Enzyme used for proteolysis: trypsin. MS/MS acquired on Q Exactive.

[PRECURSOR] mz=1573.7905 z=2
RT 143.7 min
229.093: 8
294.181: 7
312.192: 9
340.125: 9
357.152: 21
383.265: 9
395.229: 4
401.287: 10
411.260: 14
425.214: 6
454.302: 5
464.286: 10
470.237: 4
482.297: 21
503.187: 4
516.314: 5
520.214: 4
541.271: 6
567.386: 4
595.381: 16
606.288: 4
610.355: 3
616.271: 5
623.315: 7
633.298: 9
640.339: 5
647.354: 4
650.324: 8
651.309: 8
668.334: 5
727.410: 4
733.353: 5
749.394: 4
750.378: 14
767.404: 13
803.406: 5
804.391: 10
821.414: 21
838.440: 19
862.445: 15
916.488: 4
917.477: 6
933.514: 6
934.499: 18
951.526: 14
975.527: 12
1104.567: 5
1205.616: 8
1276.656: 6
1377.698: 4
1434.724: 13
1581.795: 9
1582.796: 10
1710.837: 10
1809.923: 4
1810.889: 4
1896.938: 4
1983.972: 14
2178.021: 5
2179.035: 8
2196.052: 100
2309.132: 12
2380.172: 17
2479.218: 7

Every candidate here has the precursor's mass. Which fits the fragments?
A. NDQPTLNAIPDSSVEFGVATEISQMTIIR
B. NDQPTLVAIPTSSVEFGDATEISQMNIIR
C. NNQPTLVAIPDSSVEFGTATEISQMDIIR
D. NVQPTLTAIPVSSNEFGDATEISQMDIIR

Answer: C (NNQPTLVAIPDSSVEFGTATEISQMDIIR). Matched b and y fragment ions: 1 for A, 1 for B, 24 for C and 8 for D.

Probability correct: 0.99
Fragment assignments: 2196.05 y20, 482.30 internal-PTLVA, 821.41 b8-NH3, 357.15 b3, 838.44 b8, 934.50 b9-NH3, 2380.17 y22, 595.38 internal-PTLVAI, 862.45 y7, 411.26 internal-PTLV, 750.38 b7-NH3, 1983.97 y18, 951.53 b9, 767.40 b7, 1434.72 y13, 975.53 y8, 2309.13 y21, 1582.80 y14 13C, 401.29 y3, 1710.84 y15, 312.19 internal-PTL, 1581.80 y14, 340.13 b3-NH3, 651.31 b6-NH3, 2179.04 y20-NH3, 229.09 b2, 1205.62 y10, 650.32 b6-H2O, 294.18 internal-PTL-H2O, 2479.22 y23, 933.51 b9-H2O, 1276.66 y11, 516.31 y4, 1104.57 y9, 668.33 b6, 640.34 a6, 2178.02 y20-H2O, 1377.70 y12, 647.35 y5, 749.39 b7-H2O, 1896.94 y17